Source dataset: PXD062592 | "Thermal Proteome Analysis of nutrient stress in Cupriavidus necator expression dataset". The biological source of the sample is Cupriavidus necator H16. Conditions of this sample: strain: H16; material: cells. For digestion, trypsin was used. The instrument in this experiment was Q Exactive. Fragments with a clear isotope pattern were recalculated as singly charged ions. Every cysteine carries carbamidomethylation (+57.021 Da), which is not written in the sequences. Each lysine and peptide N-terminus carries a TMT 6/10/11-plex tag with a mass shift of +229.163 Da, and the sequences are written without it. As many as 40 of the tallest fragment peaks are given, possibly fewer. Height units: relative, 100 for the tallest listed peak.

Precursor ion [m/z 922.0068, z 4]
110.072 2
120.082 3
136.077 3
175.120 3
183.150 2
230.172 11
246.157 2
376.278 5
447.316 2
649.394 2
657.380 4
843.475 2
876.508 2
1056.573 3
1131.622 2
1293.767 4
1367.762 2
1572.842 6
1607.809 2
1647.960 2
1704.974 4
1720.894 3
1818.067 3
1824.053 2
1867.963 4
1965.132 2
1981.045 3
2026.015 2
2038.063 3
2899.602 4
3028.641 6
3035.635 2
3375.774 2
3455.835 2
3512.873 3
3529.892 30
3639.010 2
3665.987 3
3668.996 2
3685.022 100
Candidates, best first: {"AGLADENRPYGSFLFLGPTGVGKTELCK": 0.90}
Theoretical neutral mass: 3683.9954 Da
Share of listed intensity explained: 70%
Cleavages seen: 11 of 27
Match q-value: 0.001
Taxon: Cupriavidus necator
Observed mass: 3683.998 Da
Residues whose order the peaks leave open: A1-D5, N7-R8, P9-F13, P18-V21, G22-E25, L26-C27
Fragment matches:
3685.02 parent+
230.17 whole tag
3028.64 y23+
376.28 y1+
1704.97 y12+
657.38 b5+
1293.77 y7+
2899.60 y22+
1867.96 b15+
1720.89 b14+
136.08 Y immonium
120.08 F immonium
1818.07 y13+
1981.05 b16+
2038.06 b17+
1056.57 b8+
1647.96 y11+
1607.81 b13+
1965.13 y14+
649.39 y3+